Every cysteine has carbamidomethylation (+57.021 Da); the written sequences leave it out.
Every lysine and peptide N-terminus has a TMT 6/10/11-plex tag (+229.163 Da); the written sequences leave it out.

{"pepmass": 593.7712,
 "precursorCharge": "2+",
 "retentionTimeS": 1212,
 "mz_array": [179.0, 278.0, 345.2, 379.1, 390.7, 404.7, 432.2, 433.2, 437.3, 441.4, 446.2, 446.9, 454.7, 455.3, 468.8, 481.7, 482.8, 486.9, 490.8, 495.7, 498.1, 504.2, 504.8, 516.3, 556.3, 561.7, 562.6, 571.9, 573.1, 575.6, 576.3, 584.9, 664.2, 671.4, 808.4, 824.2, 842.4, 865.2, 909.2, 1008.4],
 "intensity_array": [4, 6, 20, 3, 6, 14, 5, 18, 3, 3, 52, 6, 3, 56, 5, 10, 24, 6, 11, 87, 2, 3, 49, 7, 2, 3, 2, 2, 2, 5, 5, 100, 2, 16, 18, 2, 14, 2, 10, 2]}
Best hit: DPNDHTVC
Probability: 0.99
Competing matches: none found
Modified residues: only the fixed ones
Precursor error: -0.7 ppm
Explained intensity: 55%
Backbone bonds with an ion: 6 of 7
Taxon: Mus musculus
Neutral mass: 1185.528 Da
Labelled peaks:
mz,ion
179.0,y1
278.0,y2
379.1,y3
516.3,y4
842.4,y7
345.2,b1
556.3,b3
671.4,b4
808.4,b5
404.7,b5^2
909.2,b6
455.3,b6^2
1008.4,b7
504.8,b7^2
498.1,y4-18
584.9,precursor-18^2

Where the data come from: Sample from Mus musculus. Proteins were digested with trypsin. Run on Orbitrap Fusion Lumos, fragmented with CID. The fragment scans are low resolution (about ±0.5 m/z).